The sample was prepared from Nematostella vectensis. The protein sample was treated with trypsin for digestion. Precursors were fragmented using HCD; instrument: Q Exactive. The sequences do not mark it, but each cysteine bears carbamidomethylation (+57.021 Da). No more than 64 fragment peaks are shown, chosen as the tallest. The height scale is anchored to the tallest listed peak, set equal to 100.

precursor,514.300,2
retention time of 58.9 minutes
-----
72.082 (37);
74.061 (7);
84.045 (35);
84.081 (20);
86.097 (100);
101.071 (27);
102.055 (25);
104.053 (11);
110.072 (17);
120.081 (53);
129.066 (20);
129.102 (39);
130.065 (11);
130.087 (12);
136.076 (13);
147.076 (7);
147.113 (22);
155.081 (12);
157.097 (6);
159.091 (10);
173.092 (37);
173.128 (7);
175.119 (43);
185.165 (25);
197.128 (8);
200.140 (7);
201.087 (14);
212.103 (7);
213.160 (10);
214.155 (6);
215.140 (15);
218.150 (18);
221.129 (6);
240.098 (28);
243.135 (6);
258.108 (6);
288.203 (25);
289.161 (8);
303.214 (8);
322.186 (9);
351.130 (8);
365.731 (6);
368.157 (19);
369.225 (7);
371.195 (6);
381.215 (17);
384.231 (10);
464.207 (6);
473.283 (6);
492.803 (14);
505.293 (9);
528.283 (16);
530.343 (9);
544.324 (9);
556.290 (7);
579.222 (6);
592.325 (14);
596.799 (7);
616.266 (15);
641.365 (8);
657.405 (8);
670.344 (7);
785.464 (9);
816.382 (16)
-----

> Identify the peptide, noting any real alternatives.
1) LEQLAQGLR - 99%

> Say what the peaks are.
immonium E-H2O 84.05; immonium L/I 86.10; immonium Q 101.07; immonium E 102.06; y1 175.12; a2 215.14; b2 243.14; y2 288.20; b3 371.20; y4 473.28; prec-H2O²⁺ 505.29; y5 544.32; y6 657.41; y7 785.46

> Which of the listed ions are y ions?
y1, y2, y4, y5, y6 and y7.

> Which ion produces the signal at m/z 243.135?
m/z 243.135 is due to b2, that is, the first 2 residues (LE), charge 1+.

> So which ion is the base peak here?
The identity of the m/z 86.097 peak is immonium L/I: the immonium ion of leucine or isoleucine.

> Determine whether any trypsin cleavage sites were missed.
There are none.